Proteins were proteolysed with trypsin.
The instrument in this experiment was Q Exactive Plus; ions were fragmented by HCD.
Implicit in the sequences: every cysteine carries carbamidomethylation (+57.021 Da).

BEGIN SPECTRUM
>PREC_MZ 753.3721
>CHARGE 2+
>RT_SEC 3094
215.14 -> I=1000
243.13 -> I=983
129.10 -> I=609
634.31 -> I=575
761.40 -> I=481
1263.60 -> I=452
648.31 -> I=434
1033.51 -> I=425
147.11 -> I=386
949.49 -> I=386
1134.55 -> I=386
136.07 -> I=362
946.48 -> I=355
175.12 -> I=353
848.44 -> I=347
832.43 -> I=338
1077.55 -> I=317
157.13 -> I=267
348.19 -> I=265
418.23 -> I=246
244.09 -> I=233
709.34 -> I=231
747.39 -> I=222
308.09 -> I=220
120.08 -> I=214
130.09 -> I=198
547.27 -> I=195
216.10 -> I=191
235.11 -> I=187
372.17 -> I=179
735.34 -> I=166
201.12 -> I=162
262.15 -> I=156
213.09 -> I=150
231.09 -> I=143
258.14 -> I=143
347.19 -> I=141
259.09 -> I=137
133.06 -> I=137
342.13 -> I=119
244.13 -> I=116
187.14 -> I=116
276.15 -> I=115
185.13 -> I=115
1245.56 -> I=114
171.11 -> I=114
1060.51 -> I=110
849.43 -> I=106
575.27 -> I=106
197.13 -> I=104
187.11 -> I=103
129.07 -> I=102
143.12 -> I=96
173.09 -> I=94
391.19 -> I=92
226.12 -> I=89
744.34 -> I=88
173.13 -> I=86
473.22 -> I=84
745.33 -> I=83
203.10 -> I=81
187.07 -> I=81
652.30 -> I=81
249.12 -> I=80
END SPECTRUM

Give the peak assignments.
m/z 129.10: y1-H2O+
m/z 130.09: y1-NH3+
m/z 147.11: y1+
m/z 157.13: internal AL-CO
m/z 185.13: internal AL
m/z 203.10: internal ET-CO
m/z 213.09: internal ET-H2O
m/z 215.14: a2+
m/z 231.09: internal ET
m/z 243.13: b2+
m/z 258.14: y2-H2O+
m/z 259.09: internal EE
m/z 276.15: y2+
m/z 347.19: y3+
m/z 372.17: b3+
m/z 418.23: y4+
m/z 473.22: b4+
m/z 547.27: y5+
m/z 648.31: y6+
m/z 745.33: b7+
m/z 761.40: y7+
m/z 832.43: y8+
m/z 946.48: y9+
m/z 1033.51: y10+
m/z 1134.55: y11+
m/z 1263.60: y12+

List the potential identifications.
IEETSNALTEAAQ(deam)K - 0.99

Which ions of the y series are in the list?
y1, y2, y3, y4, y5, y6, y7, y8, y9, y10, y11 and y12.

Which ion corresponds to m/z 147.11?
m/z 147.11: y1+, the last residue (K), charge 1+.